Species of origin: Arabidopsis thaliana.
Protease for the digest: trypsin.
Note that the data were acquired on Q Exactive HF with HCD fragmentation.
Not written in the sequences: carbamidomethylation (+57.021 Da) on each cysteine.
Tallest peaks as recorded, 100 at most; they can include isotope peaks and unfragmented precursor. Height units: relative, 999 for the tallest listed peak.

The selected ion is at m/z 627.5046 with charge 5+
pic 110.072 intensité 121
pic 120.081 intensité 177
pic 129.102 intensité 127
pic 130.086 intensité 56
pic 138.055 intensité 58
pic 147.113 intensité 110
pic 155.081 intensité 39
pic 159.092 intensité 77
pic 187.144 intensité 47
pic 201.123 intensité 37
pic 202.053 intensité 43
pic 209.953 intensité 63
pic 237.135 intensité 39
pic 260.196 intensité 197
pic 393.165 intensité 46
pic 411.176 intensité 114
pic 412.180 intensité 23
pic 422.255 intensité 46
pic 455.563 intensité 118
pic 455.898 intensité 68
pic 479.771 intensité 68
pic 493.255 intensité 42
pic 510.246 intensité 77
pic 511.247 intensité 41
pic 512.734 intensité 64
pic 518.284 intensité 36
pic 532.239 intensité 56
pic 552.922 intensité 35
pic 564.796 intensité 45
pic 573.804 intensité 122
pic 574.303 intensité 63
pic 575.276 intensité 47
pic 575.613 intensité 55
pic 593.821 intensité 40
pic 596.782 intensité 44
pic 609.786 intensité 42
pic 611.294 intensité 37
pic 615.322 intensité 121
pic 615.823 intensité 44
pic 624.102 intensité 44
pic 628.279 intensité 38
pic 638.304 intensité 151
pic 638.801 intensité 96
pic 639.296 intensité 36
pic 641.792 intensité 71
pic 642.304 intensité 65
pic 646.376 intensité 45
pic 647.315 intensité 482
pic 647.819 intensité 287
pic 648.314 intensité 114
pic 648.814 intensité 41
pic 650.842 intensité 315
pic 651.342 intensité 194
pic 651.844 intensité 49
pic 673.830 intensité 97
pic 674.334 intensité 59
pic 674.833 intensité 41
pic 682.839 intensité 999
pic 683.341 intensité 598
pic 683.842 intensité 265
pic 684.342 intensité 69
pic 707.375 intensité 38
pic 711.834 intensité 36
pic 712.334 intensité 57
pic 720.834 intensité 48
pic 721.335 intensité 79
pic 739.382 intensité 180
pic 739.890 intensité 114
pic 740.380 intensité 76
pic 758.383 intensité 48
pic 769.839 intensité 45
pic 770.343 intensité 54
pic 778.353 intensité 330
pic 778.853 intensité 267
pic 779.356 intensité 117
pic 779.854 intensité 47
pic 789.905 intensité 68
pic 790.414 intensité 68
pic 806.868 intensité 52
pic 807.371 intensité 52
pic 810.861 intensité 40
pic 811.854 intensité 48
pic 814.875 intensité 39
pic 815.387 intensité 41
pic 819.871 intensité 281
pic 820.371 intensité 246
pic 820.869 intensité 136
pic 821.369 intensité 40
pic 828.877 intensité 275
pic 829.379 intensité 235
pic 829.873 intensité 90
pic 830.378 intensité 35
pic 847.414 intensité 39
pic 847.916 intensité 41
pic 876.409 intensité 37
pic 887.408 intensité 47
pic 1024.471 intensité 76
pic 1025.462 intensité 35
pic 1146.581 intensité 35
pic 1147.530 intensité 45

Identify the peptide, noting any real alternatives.
WSHVTFEHPATFDTLAM[Oxidation]EENKKEEIK (confident)

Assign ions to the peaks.
147.113 y1, 260.196 y2, 518.284 y4, 646.376 y5, 1146.581 y9, 573.804 y9^2+, 682.839 y11^2+, 455.563 y11^3+, 739.382 y12^2+, 493.255 y12^3+, 789.905 y13^2+, 847.414 y14^2+, 411.176 b3, 510.246 b4, 611.294 b5, 887.408 b7, 1024.471 b8, 512.734 b8^2+, 596.782 b10^2+, 647.315 b11^2+, 720.834 b12^2+, 778.353 b13^2+, 828.877 b14^2+, 552.922 b14^3+, 129.102 y1-H2O, 130.086 y1-NH3, 564.796 y9-H2O^2+, 650.842 y11-CH4SO^2+, 673.830 y11-H2O^2+, 393.165 b3-H2O, 638.304 b11-H2O^2+, 711.834 b12-H2O^2+, 819.871 b14-H2O^2+, 876.409 b15-H2O^2+, 624.102 precursor-NH3^5+, 201.123 int(VT), 237.135 int(HV), 532.239 int(PATFD), 110.072 imm H, 120.081 imm F, 159.092 imm W, 412.180 b3 isotope, 455.898 y11^3+ isotope, 511.247 b4 isotope, 574.303 y9^2+ isotope, 638.801 b11-H2O^2+ isotope, 647.819 b11^2+ isotope, 651.342 y11-CH4SO^2+ isotope, 651.844 y11-CH4SO^2+ 2nd isotope, 674.334 y11-H2O^2+ isotope, 674.833 y11-H2O^2+ 2nd isotope, 683.341 y11^2+ isotope, 683.842 y11^2+ 2nd isotope, 684.342 y11^2+ 3rd isotope, 712.334 b12-H2O^2+ isotope, 721.335 b12^2+ isotope, 739.890 y12^2+ isotope, 778.853 b13^2+ isotope, 779.356 b13^2+ 2nd isotope, 779.854 b13^2+ 3rd isotope, 790.414 y13^2+ isotope, 820.371 b14-H2O^2+ isotope, 820.869 b14-H2O^2+ 2nd isotope, 821.369 b14-H2O^2+ 3rd isotope, 829.379 b14^2+ isotope, 829.873 b14^2+ 2nd isotope, 830.378 b14^2+ 3rd isotope, 847.916 y14^2+ isotope

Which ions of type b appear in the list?
b3, b4, b5, b7, b8, b10, b11, b12, b13 and b14.

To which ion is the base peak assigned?
The signal at m/z 682.839 is annotated y11^2+: the last 11 residues (AMEENKKEEIK), charge 2+.